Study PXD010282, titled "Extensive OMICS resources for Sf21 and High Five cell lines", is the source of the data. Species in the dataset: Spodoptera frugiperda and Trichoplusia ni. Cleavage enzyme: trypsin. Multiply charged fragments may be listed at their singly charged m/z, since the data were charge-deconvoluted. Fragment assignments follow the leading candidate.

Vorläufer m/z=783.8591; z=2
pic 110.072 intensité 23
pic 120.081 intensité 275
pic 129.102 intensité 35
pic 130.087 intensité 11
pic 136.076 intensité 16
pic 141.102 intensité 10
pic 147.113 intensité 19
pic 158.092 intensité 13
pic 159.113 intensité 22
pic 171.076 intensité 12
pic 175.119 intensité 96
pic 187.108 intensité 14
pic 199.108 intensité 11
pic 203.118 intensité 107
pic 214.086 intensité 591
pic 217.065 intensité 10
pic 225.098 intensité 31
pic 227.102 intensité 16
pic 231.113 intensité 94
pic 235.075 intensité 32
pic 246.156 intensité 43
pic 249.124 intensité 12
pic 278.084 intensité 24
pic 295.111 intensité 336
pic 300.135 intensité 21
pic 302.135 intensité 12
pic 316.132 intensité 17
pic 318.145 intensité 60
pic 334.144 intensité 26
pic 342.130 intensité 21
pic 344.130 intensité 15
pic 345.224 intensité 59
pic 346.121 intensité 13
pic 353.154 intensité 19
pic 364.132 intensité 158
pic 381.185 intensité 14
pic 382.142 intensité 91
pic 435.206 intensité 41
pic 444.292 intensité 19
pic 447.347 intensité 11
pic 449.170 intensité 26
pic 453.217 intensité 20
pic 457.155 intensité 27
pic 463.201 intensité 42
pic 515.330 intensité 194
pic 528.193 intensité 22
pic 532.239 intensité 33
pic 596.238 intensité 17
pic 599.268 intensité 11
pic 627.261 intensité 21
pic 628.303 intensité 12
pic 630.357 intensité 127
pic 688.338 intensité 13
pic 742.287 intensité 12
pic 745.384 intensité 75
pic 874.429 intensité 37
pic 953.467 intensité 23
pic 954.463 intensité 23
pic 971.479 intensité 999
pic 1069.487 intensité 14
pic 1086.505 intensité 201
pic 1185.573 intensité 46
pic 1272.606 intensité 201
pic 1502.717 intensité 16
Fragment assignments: y1+ +R 175.119 | y2+ +A 246.156 | y3+ +V 345.224 | y4+ +V 444.292 | y5+ +A 515.330 | y6+ +D 630.357 | y7+ +D 745.384 | y8+ +E 874.429 | y9+ +P 971.479 | y10+ +D 1086.505 | y11+ +V 1185.573 | y12+ +S 1272.606 | b2+ +FM(ox) 295.111 | b3+ +S 382.142 | b5+ +VD 596.238 | y1-NH3+ 158.092 | y9-H2O+ 953.467 | y10-NH3+ 1069.487 | b2-CH4SO+ 231.113 | b3-CH4SO+ 318.145 | b3-H2O+ 364.132 | b4-H2O+ 463.201 | b5-CH4SO+ 532.239 | int SV-CO 159.113 | int SV 187.108 | int PE-CO 199.108 | int M(ox)S-H2O 217.065 | int PE 227.102 | int M(ox)S 235.075 | int SVD 302.135 | int M(ox)SV-H2O 316.132 | int M(ox)SV 334.144 | int DPE 342.130 | int M(ox)SVD 449.170 | int DPED 457.155 | int PEDDA 528.193 | int PEDDAV 627.261 | Imm-F 120.081 | y9-H2O+ isotope 954.463
Rank 1: FM(ox)SVDPEDDAVVAR - confident
Modifications: oxidation on M2 | Precursor mass error: +0.3 ppm | Share of listed intensity explained: 76% | Bonds covered: 12 of 13 | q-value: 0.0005 | Precursor neutral mass: 1565.704 Da | Order not fixed by the main ion series: F1-M2